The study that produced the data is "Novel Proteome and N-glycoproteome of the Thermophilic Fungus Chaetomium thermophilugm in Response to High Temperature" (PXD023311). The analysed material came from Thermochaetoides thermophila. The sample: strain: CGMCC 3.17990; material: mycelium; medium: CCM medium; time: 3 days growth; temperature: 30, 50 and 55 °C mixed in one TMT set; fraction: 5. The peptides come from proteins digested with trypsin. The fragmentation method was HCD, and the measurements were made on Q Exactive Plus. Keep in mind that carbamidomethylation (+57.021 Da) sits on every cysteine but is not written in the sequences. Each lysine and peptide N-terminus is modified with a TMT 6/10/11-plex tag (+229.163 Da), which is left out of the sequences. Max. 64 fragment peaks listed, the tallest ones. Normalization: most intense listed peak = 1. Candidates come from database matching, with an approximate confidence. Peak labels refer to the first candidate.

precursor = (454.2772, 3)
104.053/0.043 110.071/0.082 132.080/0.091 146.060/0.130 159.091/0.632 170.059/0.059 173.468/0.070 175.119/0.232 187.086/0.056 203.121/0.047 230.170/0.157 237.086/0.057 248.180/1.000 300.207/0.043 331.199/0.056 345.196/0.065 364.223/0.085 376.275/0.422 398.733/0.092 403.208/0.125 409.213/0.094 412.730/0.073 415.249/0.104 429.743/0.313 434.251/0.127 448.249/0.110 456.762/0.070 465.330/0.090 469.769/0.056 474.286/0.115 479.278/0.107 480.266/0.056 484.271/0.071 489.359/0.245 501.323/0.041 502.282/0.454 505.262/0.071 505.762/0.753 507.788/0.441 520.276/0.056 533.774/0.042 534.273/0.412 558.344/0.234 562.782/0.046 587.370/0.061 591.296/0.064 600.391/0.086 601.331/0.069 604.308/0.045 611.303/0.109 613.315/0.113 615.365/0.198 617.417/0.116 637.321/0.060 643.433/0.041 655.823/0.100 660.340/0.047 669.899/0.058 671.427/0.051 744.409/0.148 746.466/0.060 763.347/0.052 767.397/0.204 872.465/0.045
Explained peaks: cleaved tag (230.17), y1 (376.28), b2 (415.25), a3 (474.29), b3-H2O (484.27), y2 (489.36), b3 (502.28), a4 (587.37), y3-NH3 (600.39), b4 (615.37), y3 (617.42), b5 (744.41), y4 (746.47), b6 (872.47)
Hits: {"ANSLEQLK": "99%"}
Formula: C54[13C]8H107N13[15N]2O18; Error: -2.2 ppm; Matched intensity: 24%; Backbone bonds with an ion: 6 of 7; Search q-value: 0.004; Species: Chaetomium thermophilum; Measured neutral mass: 1359.810 Da; Order taken from the database: A1-N2